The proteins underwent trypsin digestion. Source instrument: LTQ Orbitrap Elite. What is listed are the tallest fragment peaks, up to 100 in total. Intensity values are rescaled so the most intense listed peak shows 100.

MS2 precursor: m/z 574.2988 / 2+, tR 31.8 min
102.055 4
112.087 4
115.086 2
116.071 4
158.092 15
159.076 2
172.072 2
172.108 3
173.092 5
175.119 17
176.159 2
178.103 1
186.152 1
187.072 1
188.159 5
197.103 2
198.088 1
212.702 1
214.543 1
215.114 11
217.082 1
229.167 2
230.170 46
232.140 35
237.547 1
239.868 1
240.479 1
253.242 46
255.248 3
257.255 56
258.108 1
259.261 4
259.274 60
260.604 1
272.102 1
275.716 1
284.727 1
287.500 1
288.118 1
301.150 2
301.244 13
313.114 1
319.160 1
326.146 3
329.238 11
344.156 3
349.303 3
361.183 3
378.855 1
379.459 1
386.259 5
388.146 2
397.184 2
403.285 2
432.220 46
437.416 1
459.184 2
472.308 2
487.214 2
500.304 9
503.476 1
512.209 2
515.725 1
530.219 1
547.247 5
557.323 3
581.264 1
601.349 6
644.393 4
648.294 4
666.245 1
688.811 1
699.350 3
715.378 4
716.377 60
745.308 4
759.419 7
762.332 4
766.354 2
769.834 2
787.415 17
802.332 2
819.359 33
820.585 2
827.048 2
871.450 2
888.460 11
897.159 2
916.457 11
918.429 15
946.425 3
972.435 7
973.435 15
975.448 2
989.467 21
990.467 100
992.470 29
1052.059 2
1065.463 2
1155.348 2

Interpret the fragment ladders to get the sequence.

Since the precursor at m/z 574.2988 has charge 2+, its neutral mass is 1146.583 Da.

y series (read from the C-terminus; start 19.018, water plus a proton):
y1 175.119: +156.101 = R
y2 232.140: +57.021 = G
y3 361.183: +129.043 = E
y4 432.220: +71.037 = A
y5 547.247: +115.027 = D
y6 648.294: +101.047 = T
y7 762.332: +114.038 = N
y8 819.359: +57.027 = G
Last y -> MH+ (whole peptide): 328.23 = V with the terminal +229.16

b ladder, read from the N-terminal end, beginning with a proton (1.007):
b1 329.238: +328.231 = V with the terminal +229.16
b2 386.259: +57.021 = G
b3 500.304: +114.045 = N
b4 601.349: +101.045 = T
b5 716.377: +115.028 = D
b6 787.415: +71.038 = A
b7 916.457: +129.042 = E
End of the b ladder to MH+ - H2O: 213.12 = a mass that would fit G + R, or N + V

The peptide (tmt)-VGNTDAEGR is the match, with a theoretical mass of 1146.583 Da.

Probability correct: 99%
Fragment annotation: 102.055 immonium E, 112.087 immonium R-NH3, 158.092 y(1)-NH3, 175.119 y(1), 215.114 y(2)-NH3, 230.170 cleaved tag, 232.140 y(2), 258.108 AEG internal, 288.118 TDA internal, 301.244 a(1), 329.238 b(1), 344.156 y(3)-NH3, 361.183 y(3), 386.259 b(2), 388.146 GNTD internal, 432.220 y(4), 472.308 a(3), 500.304 b(3), 530.219 y(5)-NH3, 547.247 y(5), 601.349 b(4), 648.294 y(6), 699.350 b(5)-NH3, 716.377 b(5), 745.308 y(7)-NH3, 759.419 a(6), 762.332 y(7), 787.415 b(6), 802.332 y(8)-NH3, 819.359 y(8), 888.460 a(7), 916.457 b(7)